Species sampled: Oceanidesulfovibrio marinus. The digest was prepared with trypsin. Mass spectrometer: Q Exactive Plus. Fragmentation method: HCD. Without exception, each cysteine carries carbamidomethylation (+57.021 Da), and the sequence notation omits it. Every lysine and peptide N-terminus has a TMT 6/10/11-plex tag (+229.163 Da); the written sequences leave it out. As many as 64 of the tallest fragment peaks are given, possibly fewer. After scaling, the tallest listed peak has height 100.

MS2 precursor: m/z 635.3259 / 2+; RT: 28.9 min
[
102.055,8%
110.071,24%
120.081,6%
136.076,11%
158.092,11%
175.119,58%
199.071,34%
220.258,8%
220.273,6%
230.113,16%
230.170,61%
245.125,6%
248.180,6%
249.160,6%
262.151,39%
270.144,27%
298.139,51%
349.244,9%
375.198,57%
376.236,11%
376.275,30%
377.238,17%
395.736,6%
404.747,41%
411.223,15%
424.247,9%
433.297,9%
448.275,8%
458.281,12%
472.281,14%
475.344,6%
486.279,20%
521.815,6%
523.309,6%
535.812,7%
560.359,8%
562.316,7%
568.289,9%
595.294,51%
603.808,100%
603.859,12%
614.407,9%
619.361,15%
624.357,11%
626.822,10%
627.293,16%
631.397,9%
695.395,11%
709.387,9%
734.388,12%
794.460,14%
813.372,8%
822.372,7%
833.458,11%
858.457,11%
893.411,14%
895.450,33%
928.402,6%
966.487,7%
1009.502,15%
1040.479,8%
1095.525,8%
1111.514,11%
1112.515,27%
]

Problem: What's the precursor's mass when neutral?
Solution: Result 1268.637 Da; calc: (m/z − 1.00728) × 2.

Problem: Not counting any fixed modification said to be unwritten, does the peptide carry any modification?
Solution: No modifications to list.

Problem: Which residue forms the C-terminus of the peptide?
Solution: Arginine, R.

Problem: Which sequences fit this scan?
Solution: FAGGFADAER
Reliability: very high
Other possibilities: none in contention

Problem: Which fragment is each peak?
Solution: 175.12 [y1], 375.20 [y3], 822.37 [y8], 893.41 [y9], 377.24 [b1], 448.28 [b2], 562.32 [b4], 709.39 [b5], 895.45 [b7], 966.49 [b8], 1095.53 [b9], 158.09 [y1-NH3], 349.24 [a1], 102.06 [imm(E)], 120.08 [imm(F)], 230.17 [tag ion]
Probable co-eluting peptide: AVLTHGYVVDGEGK (3+), giving 376.28 [y1], 433.30 [y2], 614.41 [b4], 619.36 [y4], 734.39 [y5], 833.46 [y6]